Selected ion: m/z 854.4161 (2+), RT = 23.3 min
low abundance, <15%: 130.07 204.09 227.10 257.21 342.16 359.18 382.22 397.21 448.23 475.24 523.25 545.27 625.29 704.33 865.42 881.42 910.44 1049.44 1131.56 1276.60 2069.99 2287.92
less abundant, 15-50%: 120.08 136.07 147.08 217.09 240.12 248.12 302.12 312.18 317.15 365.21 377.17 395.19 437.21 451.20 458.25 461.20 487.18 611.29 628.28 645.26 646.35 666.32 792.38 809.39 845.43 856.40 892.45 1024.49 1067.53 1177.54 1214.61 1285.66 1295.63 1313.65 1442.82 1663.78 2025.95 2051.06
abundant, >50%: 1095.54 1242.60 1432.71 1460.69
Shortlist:
  MARVSTYTNAFAFTQ - firm
Modifications: none | Molecular formula: C76H114N20O23S | Intensity explained: 57% | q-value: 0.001 | Protein: Equilibrative nucleobase transporter 1 (SLC43A3, Q8NBI5) | Organism: Homo sapiens | Observed mass: 1706.818 Da | Order taken from the database: M1-R3
Peak labels:
imm. F 120.08
imm. Y 136.07
y1 147.08
y2 248.12
b3-NH3 342.16
b3 359.18
y3-H2O 377.17
y3 395.19
y4-H2O 448.23
b4 458.25
b5 545.27
b6 646.35
y6-H2O 666.32
b7-NH3 792.38
b7 809.39
p-H2O++ 845.43
y8-H2O 881.42
b8-H2O 892.45
b8 910.44
b9 1024.49
a10 1067.53
b10 1095.54
a11 1214.61
b11 1242.60
b12-H2O 1295.63
b12 1313.65
a13 1432.71
b13 1460.69

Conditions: The analysed material came from Homo sapiens. Sample details: run type: fraction series; strain: IHW09013; material: HLA-homozygous B lymphoblastoid cells; medium: RPMI with 15% fetal bovine serum and sodium pyruvate; extract: HLA-DQ-bound peptides (SPVL3 antibody affinity eluate); fraction: RP-HPLC fraction 22. The peptides went into the measurement without being digested by a protease. Instrument of acquisition: TripleTOF 5600.